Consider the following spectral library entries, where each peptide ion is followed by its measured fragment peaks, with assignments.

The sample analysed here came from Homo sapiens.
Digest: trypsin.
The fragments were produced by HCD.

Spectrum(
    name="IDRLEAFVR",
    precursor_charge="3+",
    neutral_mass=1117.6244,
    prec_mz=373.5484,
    mz=np.array([84.045,84.081,86.097,91.058,92.058,93.055,107.050,112.088,120.081,129.103,130.087,147.113,167.056,175.120,199.181,227.177,255.110,257.160,268.979,269.979,270.977,274.188,285.010,287.008,301.060,305.019,341.038,355.071,357.069,385.220,421.256,445.765,492.293,494.274,503.278,514.264,621.333,627.342,732.364,734.420]),
    intensity=np.array([17,29,422,306,26,71,25,16,106,25,14,25,14,94,53,36,28,17,21,20,92,40,280,765,34,40,25,461,999,19,44,129,73,35,385,24,25,16,23,29]),
    annotation=["immonium E-H2O","","immonium L/I","","","","","immonium R-NH3","immonium F","","","","","y1","","","","y2-NH3","","","","y2","","","","","","","","b3","y3","y7^2","y4","y8-H2O^2","y8^2","internal DRLE","y5","b5","","y6"]
)
Certainty: very high, 99%

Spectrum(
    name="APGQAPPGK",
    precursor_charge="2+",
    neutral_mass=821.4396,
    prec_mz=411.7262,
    mz=np.array([70.066,72.082,74.061,84.045,84.082,86.097,88.040,97.029,101.072,102.056,110.072,112.051,112.087,115.087,120.081,129.103,130.087,136.062,136.076,141.103,143.118,147.113,152.058,155.082,169.098,175.120,217.082,248.080,338.184,376.210,385.781,398.241,403.219,403.789,415.845,421.799,429.770,581.269,654.357,694.354]),
    intensity=np.array([572,114,131,161,999,436,116,76,61,124,146,288,129,70,55,515,146,283,58,138,72,191,60,60,100,194,89,60,92,280,220,159,61,507,64,83,171,163,76,137]),
    annotation=["immonium P","","","immonium Q-NH3","immonium K-NH3","","","","immonium Q","","","","","","","y1-H2O","y1-NH3","","","a2","","y1","","","b2","","","","","y8^2","","y4","precursor-NH3^2","","","","","","y7",""]
)
Certainty: very high, 99%

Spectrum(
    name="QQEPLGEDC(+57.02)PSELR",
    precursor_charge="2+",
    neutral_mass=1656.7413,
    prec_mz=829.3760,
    mz=np.array([120.081,147.113,183.150,185.092,221.129,230.114,239.114,240.098,249.124,257.125,288.203,319.198,332.161,350.172,368.157,369.140,386.166,433.209,466.193,601.333,634.324,636.799,734.370,735.372,761.363,820.377,820.877,848.457,876.389,948.504,949.504,1062.454,1078.546,1079.549,1190.580,1206.608,1207.610,1272.591,1308.656,1409.704]),
    intensity=np.array([122,124,187,213,999,150,213,445,608,156,199,193,170,160,290,149,151,130,122,226,131,253,339,412,400,442,490,221,211,178,398,429,347,424,142,130,195,537,188,184]),
    annotation=["","","","internal PS","","","b2-H2O","b2-NH3","","b2","y2","","","","b3-H2O","b3-NH3","b3","","b4-NH3","y5","","y11^2","","","y6","precursor-H2O^2","precursor-H2O^2 13C","","y7","","","y9","","","","","","y11","",""]
)
Certainty: very high, 99%

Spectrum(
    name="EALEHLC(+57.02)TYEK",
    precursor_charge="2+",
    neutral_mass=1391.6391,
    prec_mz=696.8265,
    mz=np.array([102.056,110.072,120.081,129.103,130.087,136.062,136.076,147.113,155.082,166.062,173.093,175.120,183.077,200.103,201.087,235.119,258.145,276.157,314.174,380.194,439.219,475.725,531.240,540.260,562.264,580.273,596.787,632.305,675.354,687.823,693.362,700.299,763.356,813.383,848.386,848.889,936.426,950.442,1079.484,1192.543]),
    intensity=np.array([439,917,173,985,660,230,556,951,175,217,383,283,315,198,843,507,565,322,213,169,233,596,232,334,292,307,398,210,203,999,207,696,309,671,181,432,214,780,430,224]),
    annotation=["a1","immonium H","","y1-H2O","y1-NH3","","immonium Y","y1","","","a2","","b2-H2O","","b2","","y2-H2O","y2","b3","internal LEH","y3","y7^2","y8-H2O^2","","b5-H2O","b5","y9^2","y10^2","b6-H2O","precursor-H2O^2","b6","y5","","y6","","","b8-H2O","y7","y8",""]
)
Certainty: very high, 99%